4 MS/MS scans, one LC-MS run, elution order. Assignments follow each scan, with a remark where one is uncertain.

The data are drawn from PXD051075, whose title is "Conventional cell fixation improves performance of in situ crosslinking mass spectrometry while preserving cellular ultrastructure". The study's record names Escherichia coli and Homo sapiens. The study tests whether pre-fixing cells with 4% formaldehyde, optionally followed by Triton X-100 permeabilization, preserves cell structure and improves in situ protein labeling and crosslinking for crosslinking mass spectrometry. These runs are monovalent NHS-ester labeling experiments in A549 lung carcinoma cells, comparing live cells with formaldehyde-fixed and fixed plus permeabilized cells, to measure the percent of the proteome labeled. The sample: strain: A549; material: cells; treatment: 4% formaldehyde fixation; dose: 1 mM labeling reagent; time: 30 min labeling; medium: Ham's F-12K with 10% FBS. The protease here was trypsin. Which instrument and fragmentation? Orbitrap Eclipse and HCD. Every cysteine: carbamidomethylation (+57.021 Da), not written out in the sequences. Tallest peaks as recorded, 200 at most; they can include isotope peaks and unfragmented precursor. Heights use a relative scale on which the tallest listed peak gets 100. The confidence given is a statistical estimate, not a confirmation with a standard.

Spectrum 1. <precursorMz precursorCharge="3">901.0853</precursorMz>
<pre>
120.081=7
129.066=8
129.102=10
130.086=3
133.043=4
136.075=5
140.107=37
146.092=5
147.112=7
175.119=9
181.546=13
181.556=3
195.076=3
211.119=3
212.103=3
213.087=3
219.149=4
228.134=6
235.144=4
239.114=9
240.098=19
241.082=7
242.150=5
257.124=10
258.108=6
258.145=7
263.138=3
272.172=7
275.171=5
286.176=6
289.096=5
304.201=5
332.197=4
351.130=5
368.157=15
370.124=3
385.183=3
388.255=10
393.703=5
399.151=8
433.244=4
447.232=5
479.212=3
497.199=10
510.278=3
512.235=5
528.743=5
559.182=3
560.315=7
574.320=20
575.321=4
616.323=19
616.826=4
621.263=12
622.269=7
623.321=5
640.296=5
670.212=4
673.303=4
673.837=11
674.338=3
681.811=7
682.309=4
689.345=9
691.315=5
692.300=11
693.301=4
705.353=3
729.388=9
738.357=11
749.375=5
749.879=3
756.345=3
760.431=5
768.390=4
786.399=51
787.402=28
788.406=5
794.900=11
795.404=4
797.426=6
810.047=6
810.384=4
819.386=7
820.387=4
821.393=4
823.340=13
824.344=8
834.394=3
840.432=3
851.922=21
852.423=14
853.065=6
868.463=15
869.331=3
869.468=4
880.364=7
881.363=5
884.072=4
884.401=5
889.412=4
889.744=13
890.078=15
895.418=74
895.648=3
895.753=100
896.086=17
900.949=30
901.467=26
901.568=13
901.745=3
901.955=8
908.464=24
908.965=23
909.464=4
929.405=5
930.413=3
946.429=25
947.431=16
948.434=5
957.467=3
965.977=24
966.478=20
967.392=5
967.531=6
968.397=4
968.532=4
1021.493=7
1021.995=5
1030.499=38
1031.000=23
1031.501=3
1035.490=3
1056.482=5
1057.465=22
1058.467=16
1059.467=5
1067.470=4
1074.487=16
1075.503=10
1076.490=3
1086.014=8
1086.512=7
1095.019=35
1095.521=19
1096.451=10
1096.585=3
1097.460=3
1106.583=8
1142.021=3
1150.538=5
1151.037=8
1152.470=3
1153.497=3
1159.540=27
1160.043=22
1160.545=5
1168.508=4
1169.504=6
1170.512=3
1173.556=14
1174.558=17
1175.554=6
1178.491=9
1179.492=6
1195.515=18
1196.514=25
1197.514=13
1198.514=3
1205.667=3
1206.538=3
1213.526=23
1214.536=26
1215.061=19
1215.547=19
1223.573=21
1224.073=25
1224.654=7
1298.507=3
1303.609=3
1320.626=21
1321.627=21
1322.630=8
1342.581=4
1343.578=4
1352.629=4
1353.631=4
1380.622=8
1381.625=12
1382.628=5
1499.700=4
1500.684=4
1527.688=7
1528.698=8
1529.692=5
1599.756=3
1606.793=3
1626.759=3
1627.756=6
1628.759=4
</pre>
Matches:
1) ARDYDAMGSQTK(prop)FVQCPDGELQK isolated at M+1 - 0.90
Share of listed intensity explained: 30%
Annotation: 120.081 is imm. F | 129.102 is y1-H2O | 130.086 is y1-NH3 | 133.043 is imm. C(cam) | 136.075 is imm. Y | 147.112 is y1 | 211.119 is b2-NH3 | 258.145 is y2-NH3 | 275.171 is y2 | 388.255 is y3 | 393.703 is y7++ | 399.151 is internal PDGE | 433.244 is internal TK(prop)F | 512.235 is internal PDGEL | 528.743 is y9-H2O++ | 574.320 is y5 | 575.321 is y5 13C | 621.263 is b5 | 622.269 is b5 13C | 640.296 is internal PDGELQ | 681.811 is b12-H2O++ | 682.309 is b12-H2O++ 13C | 689.345 is y6 | 692.300 is b6 | 693.301 is b6 13C | 768.390 is y7-H2O | 786.399 is y7 | 787.402 is y7 13C | 788.406 is y7 13C2 | 823.340 is b7 | 824.344 is b7 13C | 880.364 is b8 | 881.363 is b8 13C | 929.405 is y8-NH3 | 930.413 is y8-NH3 13C | 946.429 is y8 | 947.431 is y8 13C | 948.434 is y8 13C2 | 967.392 is b9 | 968.397 is b9 13C | 1056.482 is y9-H2O | 1057.465 is y9-NH3 | 1058.467 is y9-NH3 13C | 1059.467 is y9-NH3 13C2 | 1074.487 is y9 | 1173.556 is y10 | 1174.558 is y10 13C | 1175.554 is y10 13C2 | 1178.491 is b11-H2O | 1179.492 is b11-H2O 13C | 1303.609 is y11-NH3 | 1320.626 is y11 | 1321.627 is y11 13C | 1322.630 is y11 13C2 | 1352.629 is a12 | 1353.631 is a12 13C | 1380.622 is b12 | 1381.625 is b12 13C | 1382.628 is b12 13C2 | 1499.700 is a13 | 1527.688 is b13 | 1528.698 is b13 13C | 1529.692 is b13 13C2 | 1626.759 is b14 | 1627.756 is b14 13C | 1628.759 is b14 13C2

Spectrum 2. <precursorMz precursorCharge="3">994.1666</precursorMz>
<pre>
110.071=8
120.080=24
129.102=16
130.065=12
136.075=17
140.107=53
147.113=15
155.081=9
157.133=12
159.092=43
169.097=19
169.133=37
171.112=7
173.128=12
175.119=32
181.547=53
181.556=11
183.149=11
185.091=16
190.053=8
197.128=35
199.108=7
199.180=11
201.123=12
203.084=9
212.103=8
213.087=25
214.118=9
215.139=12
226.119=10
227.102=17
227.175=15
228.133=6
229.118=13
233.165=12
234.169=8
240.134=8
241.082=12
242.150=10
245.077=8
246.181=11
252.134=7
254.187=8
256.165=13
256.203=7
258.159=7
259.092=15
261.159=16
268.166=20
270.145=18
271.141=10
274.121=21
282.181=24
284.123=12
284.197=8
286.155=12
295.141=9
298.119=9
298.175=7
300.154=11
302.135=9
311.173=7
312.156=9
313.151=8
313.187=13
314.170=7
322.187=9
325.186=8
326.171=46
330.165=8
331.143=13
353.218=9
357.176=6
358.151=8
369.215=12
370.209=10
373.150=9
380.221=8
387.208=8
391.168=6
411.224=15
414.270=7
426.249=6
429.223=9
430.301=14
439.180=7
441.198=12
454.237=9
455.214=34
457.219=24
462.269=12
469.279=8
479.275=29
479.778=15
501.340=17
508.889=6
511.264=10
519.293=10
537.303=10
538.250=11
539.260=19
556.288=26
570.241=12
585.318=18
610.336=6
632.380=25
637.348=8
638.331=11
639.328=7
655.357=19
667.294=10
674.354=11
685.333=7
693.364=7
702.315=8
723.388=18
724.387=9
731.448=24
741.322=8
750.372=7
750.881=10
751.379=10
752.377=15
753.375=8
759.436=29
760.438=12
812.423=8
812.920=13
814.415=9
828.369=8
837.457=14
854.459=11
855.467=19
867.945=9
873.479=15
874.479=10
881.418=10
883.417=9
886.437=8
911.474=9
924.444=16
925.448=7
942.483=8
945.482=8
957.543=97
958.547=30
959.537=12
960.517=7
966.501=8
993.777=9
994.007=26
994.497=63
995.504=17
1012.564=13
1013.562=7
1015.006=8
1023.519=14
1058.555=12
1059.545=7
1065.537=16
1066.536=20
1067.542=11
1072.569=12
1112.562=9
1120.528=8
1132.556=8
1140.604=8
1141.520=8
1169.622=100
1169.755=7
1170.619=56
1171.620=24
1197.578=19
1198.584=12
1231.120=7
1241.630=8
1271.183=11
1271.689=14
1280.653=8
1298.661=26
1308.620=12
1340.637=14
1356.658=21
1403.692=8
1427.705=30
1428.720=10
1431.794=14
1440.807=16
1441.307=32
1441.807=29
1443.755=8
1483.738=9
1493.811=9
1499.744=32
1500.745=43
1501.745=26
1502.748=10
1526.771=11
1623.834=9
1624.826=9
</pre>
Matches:
1) VWGNVVTVEWADPVEEPDPEVMAK(prop)VK isolated at M+1 - 0.90
Share of listed intensity explained: 36%
Annotation: 129.102 is y1-H2O | 147.113 is y1 | 159.092 is imm. W | 246.181 is y2 | 258.159 is a2 | 271.141 is internal GNV | 284.123 is internal ADP | 286.155 is b2 | 312.156 is internal DPV | 313.187 is internal NVV | 326.171 is internal PVE | 330.165 is internal TVE | 358.151 is internal WGN | 370.209 is internal GNVV | 373.150 is internal WAD | 387.208 is internal MAK(prop) | 429.223 is a4 | 430.301 is y3 | 439.180 is internal EPDP | 441.198 is internal DPVE | 455.214 is internal PVEE | 457.219 is b4 | 479.275 is y8++ | 479.778 is y8++ 13C | 501.340 is y4 | 538.250 is internal PDPEV | 539.260 is b5-NH3 | 556.288 is b5 | 585.318 is y10++ | 632.380 is y5 | 637.348 is b6-H2O | 638.331 is b6-NH3 | 655.357 is b6 | 667.294 is internal PVEEPD | 731.448 is y6 | 812.423 is y14++ | 812.920 is y14++ 13C | 837.457 is b8-H2O | 855.467 is b8 | 957.543 is y8 | 958.547 is y8 13C | 966.501 is b9-H2O | 1072.569 is y9 | 1169.622 is y10 | 1170.619 is y10 13C | 1171.620 is y10 13C2 | 1241.630 is b11 | 1280.653 is y11-H2O | 1298.661 is y11 | 1356.658 is b12 | 1427.705 is y12 | 1428.720 is y12 13C | 1526.771 is y13 | 1623.834 is y14 | 1624.826 is y14 13C

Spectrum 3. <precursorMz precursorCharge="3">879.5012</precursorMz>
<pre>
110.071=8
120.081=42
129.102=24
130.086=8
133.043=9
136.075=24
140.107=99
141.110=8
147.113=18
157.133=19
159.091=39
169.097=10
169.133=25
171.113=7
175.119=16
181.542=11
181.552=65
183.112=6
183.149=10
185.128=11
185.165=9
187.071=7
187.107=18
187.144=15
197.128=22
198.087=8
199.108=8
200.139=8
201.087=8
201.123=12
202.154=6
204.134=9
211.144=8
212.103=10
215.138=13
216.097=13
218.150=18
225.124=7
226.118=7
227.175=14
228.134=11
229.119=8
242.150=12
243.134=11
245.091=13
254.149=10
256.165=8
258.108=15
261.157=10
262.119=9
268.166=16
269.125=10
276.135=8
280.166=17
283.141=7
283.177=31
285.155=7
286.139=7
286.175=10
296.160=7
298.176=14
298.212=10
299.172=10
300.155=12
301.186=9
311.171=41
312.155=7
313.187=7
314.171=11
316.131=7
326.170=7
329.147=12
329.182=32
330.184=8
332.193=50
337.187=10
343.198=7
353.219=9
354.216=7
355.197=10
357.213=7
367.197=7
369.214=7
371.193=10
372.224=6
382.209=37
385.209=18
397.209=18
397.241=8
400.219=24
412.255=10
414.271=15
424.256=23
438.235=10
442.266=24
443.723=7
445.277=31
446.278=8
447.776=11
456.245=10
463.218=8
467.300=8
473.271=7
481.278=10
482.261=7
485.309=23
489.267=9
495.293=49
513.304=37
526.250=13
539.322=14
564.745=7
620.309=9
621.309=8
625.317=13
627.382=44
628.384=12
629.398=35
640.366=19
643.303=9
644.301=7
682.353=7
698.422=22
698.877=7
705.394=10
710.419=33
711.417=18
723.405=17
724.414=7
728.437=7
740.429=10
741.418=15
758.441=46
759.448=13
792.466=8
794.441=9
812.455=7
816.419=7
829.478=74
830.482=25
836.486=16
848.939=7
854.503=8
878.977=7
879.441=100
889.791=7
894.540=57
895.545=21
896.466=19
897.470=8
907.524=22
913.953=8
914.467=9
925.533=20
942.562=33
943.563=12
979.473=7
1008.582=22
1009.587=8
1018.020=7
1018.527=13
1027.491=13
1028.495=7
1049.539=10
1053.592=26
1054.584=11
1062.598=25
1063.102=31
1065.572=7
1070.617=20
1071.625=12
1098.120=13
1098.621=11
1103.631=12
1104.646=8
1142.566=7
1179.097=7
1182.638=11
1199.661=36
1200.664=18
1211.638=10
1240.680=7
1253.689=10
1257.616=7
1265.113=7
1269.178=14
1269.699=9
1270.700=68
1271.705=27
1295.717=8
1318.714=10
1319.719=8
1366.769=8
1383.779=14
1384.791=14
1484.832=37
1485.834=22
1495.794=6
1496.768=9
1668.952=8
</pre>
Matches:
1) GGTILAPTVSAK(prop)TIAEQLAEK(prop)INAK - 0.90
Share of listed intensity explained: 50%
Annotation: 129.102 is y1-H2O | 130.086 is y1-NH3 | 147.113 is y1 | 157.133 is internal LA-CO | 169.097 is internal AP | 171.113 is internal PT-CO | 185.128 is internal LA | 187.107 is internal VS | 187.144 is internal TI-CO | 197.128 is internal TI-H2O | 198.087 is b3-H2O | 199.108 is internal PT | 200.139 is y2-H2O | 201.087 is internal AE | 201.123 is y2-NH3 | 215.138 is internal TI | 216.097 is b3 | 218.150 is y2 | 227.175 is internal IL | 228.134 is internal IN | 242.150 is internal QL | 256.165 is internal AK(prop) | 258.108 is internal EQ | 268.166 is internal K(prop)T-H2O | 280.166 is internal PTV-H2O | 286.175 is internal K(prop)T | 296.160 is internal EK(prop)-H2O | 298.176 is internal PTV | 298.212 is internal K(prop)I | 299.172 is internal INA | 301.186 is a4 | 311.171 is b4-H2O | 313.187 is internal QLA | 314.171 is internal EK(prop) | 329.147 is internal AEQ | 329.182 is b4 | 330.184 is b4 13C | 332.193 is y3 | 343.198 is internal SAK(prop) | 357.213 is internal AK(prop)T | 367.197 is internal AEK(prop)-H2O | 369.214 is internal APTV | 371.193 is internal EQL | 385.209 is internal AEK(prop) | 412.255 is internal K(prop)IN | 414.271 is a5 | 424.256 is b5-H2O | 442.266 is b5 | 445.277 is y4 | 446.278 is y4 13C | 456.245 is internal PTVSA | 485.309 is a6 | 495.293 is b6-H2O | 513.304 is b6 | 629.398 is y5 | 640.366 is internal PTVSAK(prop) | 710.419 is b15-H2O++ | 740.429 is y6-H2O | 741.418 is y6-NH3 | 758.441 is y6 | 759.448 is y6 13C | 792.466 is b9-H2O | 812.455 is y7-NH3 | 829.478 is y7 | 830.482 is y7 13C | 925.533 is y8-NH3 | 942.562 is y8 | 943.563 is y8 13C | 1053.592 is y9-NH3 | 1062.598 is y19++ | 1063.102 is y19++ 13C | 1070.617 is y9 | 1071.625 is y9 13C | 1098.120 is y20++ | 1098.621 is y20++ 13C | 1182.638 is y10-NH3 | 1199.661 is y10 | 1200.664 is y10 13C | 1270.700 is y11 | 1271.705 is y11 13C | 1383.779 is y12 | 1384.791 is y12 13C | 1484.832 is y13 | 1485.834 is y13 13C | 1668.952 is y14

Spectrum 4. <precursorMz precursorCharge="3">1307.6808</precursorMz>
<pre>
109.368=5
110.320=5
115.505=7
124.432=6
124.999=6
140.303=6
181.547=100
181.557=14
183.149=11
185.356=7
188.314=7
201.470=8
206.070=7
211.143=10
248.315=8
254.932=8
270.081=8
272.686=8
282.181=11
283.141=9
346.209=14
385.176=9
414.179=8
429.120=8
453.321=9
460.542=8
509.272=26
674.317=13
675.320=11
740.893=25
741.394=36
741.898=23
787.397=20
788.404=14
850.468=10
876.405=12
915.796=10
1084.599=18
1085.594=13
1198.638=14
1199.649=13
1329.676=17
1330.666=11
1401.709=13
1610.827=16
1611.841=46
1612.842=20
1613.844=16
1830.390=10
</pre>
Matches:
1) IPADTFAALK(prop)NPNAMLVNLEEPLASTYQDILYQAK isolated at M+2 - 0.40
2) other - 0.60
Annotation: 183.149 is a2 | 211.143 is b2 | 282.181 is b3 | 283.141 is internal PNA | 346.209 is y3 | 414.179 is internal PNAM | 509.272 is y4 | 740.893 is b14++ | 741.394 is b14++ 13C | 741.898 is b14++ 13C2 | 787.397 is b8 | 788.404 is b8 13C | 850.468 is y7 | 1084.599 is b10 | 1085.594 is b10 13C | 1198.638 is b11 | 1199.649 is b11 13C | 1329.676 is y11 | 1610.827 is y14 | 1611.841 is y14 13C | 1612.842 is y14 13C2 | 1613.844 is y14 13C3